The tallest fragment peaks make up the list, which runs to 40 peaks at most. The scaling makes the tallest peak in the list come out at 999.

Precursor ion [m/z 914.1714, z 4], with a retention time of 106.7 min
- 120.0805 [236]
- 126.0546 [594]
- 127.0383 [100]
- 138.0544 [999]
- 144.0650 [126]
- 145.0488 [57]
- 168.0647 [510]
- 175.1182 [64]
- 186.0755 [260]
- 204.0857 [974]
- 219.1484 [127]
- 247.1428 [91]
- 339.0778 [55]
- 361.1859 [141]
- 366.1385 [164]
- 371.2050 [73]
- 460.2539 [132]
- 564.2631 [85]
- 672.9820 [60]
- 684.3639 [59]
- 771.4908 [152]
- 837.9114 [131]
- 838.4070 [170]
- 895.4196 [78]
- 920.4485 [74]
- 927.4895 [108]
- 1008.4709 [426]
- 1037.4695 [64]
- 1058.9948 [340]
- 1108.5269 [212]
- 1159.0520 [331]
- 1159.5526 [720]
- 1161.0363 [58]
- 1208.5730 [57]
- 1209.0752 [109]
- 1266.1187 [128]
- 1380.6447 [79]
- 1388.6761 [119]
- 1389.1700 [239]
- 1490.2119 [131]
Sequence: FVNVTVTPEDQC[+57.0215]RPNNVC[+57.0215]TGVLTR carrying about 876 Da of N-glycan of unsettled composition, taking the precursor as the M+1 isotope peak
ID confidence: 90%
Peak labels:
- imm F, 120.0805
- ox HexNAc fragment, 138.0544
- ox HexNAc fragment, 144.0650
- ox HexNAc-2H2O, 168.0647
- y1, 175.1182
- ox HexNAc-H2O, 186.0755
- ox HexNAc, 204.0857
- a2, 219.1484
- b2, 247.1428
- b3, 361.1859
- ox HexHexNAc, 366.1385
- b4, 460.2539
- y14++, 837.9114
- y14++ iso1, 838.4070
- y15++, 895.4196
- y17++, 1008.4709
- y18++, 1058.9948
- y19++, 1108.5269
- y20++, 1159.0520
- y20++ iso1, 1159.5526
- y21++, 1208.5730
- y21++ iso1, 1209.0752
- Y0++, 1388.6761
- Y0++ iso1, 1389.1700
- Y1++, 1490.2119

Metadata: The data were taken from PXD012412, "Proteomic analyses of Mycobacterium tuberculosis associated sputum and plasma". Species listed for the study: Mycobacterium tuberculosis and Homo sapiens. The sample: extract: FASP tryptic digest. Proteins were subjected to digestion with trypsin. Instrument and fragmentation method: Q Exactive, HCD.